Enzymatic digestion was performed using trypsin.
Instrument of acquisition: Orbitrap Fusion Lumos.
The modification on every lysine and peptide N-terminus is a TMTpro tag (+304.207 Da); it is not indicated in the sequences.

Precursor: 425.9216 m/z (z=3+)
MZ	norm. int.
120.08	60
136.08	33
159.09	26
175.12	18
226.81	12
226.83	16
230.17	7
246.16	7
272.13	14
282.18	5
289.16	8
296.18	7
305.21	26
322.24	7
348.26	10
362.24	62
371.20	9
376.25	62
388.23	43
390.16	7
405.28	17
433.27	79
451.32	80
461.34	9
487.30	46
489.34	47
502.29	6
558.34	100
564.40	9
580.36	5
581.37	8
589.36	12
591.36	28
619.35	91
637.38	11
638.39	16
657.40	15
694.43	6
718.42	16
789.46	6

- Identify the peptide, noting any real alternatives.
  GAWVAVVNR (0.99)

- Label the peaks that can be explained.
  558.34: y_5, 619.35: b_3, 433.27: b_2, 362.24: b_1, 487.30: y_4, 388.23: y_3, 591.36: a_3, 159.09: imm. W, 305.21: whole tag, 175.12: y_1, 405.28: a_2, 718.42: b_4, 657.40: y_6, 272.13: y_2-NH3, 371.20: y_3-NH3, 289.16: y_2, 789.46: b_5

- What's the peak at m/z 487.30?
  The peak at m/z 487.30 belongs to y_4, i.e. the last 4 residues (VVNR), charge 1+.

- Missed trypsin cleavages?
  No missed sites.